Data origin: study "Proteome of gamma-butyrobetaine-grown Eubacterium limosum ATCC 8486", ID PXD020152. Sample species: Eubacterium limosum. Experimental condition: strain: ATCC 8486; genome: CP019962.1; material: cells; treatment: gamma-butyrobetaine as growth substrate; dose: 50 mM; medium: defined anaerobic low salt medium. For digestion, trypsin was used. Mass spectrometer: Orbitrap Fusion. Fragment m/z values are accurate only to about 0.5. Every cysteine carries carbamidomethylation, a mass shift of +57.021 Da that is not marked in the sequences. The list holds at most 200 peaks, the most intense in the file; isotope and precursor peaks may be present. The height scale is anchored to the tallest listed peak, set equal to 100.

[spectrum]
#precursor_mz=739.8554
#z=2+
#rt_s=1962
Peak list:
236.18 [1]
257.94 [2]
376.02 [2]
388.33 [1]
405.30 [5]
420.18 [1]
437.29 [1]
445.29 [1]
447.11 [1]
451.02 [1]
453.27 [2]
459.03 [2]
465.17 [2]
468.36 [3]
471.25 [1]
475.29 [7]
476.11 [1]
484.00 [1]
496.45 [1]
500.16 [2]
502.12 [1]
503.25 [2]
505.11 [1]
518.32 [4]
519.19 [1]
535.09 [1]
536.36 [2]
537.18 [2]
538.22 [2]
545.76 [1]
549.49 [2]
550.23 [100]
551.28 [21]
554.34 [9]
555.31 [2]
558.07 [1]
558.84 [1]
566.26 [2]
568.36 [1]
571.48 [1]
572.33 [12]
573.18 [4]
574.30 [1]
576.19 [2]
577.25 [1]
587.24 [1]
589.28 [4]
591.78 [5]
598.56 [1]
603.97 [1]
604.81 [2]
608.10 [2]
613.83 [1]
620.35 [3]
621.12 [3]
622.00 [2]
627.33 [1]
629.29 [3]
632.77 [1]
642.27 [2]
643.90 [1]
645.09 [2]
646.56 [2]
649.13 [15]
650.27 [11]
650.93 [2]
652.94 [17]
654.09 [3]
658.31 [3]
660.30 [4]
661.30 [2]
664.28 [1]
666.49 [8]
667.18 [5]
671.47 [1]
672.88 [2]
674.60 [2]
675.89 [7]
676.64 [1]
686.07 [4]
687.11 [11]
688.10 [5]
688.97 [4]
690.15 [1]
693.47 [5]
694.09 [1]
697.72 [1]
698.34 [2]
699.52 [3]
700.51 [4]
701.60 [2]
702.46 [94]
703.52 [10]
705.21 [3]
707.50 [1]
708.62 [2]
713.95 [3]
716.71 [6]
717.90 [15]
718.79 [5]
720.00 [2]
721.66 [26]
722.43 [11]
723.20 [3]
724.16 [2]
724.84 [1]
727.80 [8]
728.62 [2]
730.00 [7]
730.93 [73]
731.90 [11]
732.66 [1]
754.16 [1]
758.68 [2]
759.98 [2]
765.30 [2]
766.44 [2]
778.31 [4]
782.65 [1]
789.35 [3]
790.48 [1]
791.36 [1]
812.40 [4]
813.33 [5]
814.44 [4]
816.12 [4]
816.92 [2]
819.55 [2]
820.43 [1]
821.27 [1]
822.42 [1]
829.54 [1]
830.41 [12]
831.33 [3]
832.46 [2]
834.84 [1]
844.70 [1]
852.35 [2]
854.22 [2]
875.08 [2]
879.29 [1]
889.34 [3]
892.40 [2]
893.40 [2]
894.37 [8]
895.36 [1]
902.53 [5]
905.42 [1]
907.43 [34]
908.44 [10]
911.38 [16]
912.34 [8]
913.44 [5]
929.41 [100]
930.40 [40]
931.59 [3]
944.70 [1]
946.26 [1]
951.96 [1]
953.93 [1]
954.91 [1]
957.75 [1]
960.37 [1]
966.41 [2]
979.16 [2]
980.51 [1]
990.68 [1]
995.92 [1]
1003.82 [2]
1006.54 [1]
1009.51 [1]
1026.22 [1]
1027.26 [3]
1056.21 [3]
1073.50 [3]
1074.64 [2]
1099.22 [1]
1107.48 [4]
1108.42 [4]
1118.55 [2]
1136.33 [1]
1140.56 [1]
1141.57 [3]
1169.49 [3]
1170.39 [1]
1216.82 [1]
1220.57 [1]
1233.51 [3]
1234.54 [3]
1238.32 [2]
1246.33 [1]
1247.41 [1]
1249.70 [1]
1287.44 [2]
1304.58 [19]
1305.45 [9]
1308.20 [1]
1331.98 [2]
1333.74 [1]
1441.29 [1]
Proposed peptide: SNGLTVEEVPDYVG (almost certain)
Molecular formula: C64H99N15O25 | Error: +1.8 ppm | Bonds covered: 8 of 13 | Observed mass: 1477.696 Da | Residues whose order the peaks leave open: S1-L4, T5-V6, V13-G14
Fragment assignments: 453.27 y4; 550.23 y5; 551.28 y5 M+1; 554.34 b6-H2O; 572.33 b6; 573.18 b6 M+1; 649.13 y6; 730.93 parent-H2O²⁺; 778.31 y7; 812.40 b8-H2O; 813.33 b8-NH3; 830.41 b8; 831.33 b8 M+1; 889.34 y8-H2O; 907.43 y8; 908.44 y8 M+1; 911.38 b9-H2O; 912.34 b9-H2O M+1; 929.41 b9; 930.40 b9 M+1; 1107.48 y10; 1141.57 b11; 1304.58 b12; 1305.45 b12 M+1